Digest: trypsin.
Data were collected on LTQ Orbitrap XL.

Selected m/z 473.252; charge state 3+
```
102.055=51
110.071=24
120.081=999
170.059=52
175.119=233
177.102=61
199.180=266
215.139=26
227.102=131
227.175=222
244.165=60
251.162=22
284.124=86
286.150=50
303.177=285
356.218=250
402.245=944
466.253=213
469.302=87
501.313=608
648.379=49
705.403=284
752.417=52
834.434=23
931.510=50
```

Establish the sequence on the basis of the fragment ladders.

The 3+ precursor at m/z 473.252 corresponds to a neutral mass of 1416.734 Da.

y ladder, read from the C-terminal end, beginning with water plus a proton (19.018):
y1 175.119: +156.101 = R
y2 303.177: +128.058 = Q
y3 402.245: +99.068 = V
y4 501.313: +99.068 = V
y5 648.379: +147.066 = F
y6 705.403: +57.024 = G
Gap from the last y ion to MH+: 712.34 = residues not identified by this step

Stepping through the b ions from the N-terminus, beginning from a proton (1.007):
b2 227.175: +226.168 = maybe L/I + L/I
b3 356.218: +129.043 = E

From b 356.218, y 705.403 and the neutral mass: 357.13 = residues not identified by this step

These singly charged ions give only part of the sequence: <226.168>E<357.13>GFVVQR.

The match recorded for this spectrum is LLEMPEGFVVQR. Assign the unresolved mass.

The gap of 226.168 is LL, calculated 226.168.
The gap of 357.13 is MPE, calculated 357.136.
Calculated mass 1416.744 Da; observed 1416.734 Da.

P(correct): 90%
Explained peaks:
| m/z | ion |
|---|---|
| 175.119 | y1 +R |
| 303.177 | y2 +Q |
| 402.245 | y3 +V |
| 501.313 | y4 +V |
| 251.162 | y4++ |
| 648.379 | y5 +F |
| 705.403 | y6 +G |
| 466.253 | y8++ +PE |
| 227.175 | b2 +LL |
| 356.218 | b3 +E |
| 286.150 | y2-NH3 |
| 199.180 | a2 |
| 227.102 | PE internal |
| 284.124 | PEG internal |
| 102.055 | immonium E |
| 120.081 | immonium F |